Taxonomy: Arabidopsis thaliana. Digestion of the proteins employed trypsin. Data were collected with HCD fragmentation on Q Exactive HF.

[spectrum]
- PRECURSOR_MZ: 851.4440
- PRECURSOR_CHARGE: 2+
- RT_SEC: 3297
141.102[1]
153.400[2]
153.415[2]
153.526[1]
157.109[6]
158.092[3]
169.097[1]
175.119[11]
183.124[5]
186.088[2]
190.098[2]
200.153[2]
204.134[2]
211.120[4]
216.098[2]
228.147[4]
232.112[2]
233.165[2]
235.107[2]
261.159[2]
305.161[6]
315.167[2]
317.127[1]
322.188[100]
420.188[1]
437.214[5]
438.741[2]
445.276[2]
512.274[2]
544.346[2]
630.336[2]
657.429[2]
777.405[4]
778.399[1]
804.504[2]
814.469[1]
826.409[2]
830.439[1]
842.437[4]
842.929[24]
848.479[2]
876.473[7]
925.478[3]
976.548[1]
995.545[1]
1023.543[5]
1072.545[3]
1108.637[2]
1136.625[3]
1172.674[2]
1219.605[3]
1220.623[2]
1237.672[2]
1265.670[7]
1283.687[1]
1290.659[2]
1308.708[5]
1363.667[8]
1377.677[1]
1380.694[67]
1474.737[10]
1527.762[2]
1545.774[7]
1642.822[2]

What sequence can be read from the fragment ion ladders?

In neutral form, the 2+ precursor at m/z 851.4440 has a mass of 1700.873 Da.

Beginning at water plus a proton (19.018), read the y ions from the C-terminus:
y1 175.119: +156.101 = R
y2 322.188: +147.069 = F
y3 437.214: +115.026 = D
y ion 826.409: +389.195 = a gap, left open
y ion 925.478: +99.069 = V
y ion 1072.545: +147.067 = F
y ion 1219.605: +147.060 = F
y ion 1290.659: +71.054 = A
y ion 1377.677: +87.018 = S
y ion 1474.737: +97.060 = P
y ion 1545.774: +71.037 = A
Last y -> MH+ (whole peptide): 156.11 = R

We read the b series from the N-terminus, starting from a proton (1.007):
b2 228.147: +227.140 = tentatively A + R, or L/I + N, or Q + V, order unknown
b ion 630.336: +402.189 = a gap, left open
b ion 777.405: +147.069 = F
b ion 876.473: +99.068 = V
b ion 1023.543: +147.070 = F
b ion 1136.625: +113.082 = L/I
b ion 1265.670: +129.045 = E
b ion 1380.694: +115.024 = D
b ion 1527.762: +147.068 = F
From: last b ion; to: whole peptide (MH+ - H2O); difference: 156.11 = R

The matched peptide reads RAPSAFFVFLEDFR and has a calculated mass of 1700.867 Da. The mass differences alone cannot distinguish L from I.

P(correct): 99%
Peak labels: [(141.10, "int AP-CO"), (157.11, "y1-H2O+"), (158.09, "y1-NH3+"), (169.10, "int AP"), (175.12, "y1+"), (200.15, "a2+"), (211.12, "b2-NH3+"), (228.15, "b2+"), (233.17, "int FL-CO"), (261.16, "int FL"), (305.16, "y2-NH3+"), (322.19, "y2+"), (420.19, "y3-NH3+"), (437.21, "y3+"), (438.74, "b8++"), (512.27, "b9++"), (630.34, "b6+"), (777.41, "b7+"), (826.41, "y6+"), (842.44, "prec-H2O++"), (842.93, "prec-NH3++"), (848.48, "a8+"), (876.47, "b8+"), (925.48, "y7+"), (995.55, "a9+"), (1023.54, "b9+"), (1072.55, "y8+"), (1108.64, "a10+"), (1136.63, "b10+"), (1219.61, "y9+"), (1237.67, "a11+"), (1265.67, "b11+"), (1290.66, "y10+"), (1363.67, "b12-NH3+"), (1377.68, "y11+"), (1380.69, "b12+"), (1474.74, "y12+"), (1527.76, "b13+"), (1545.77, "y13+")]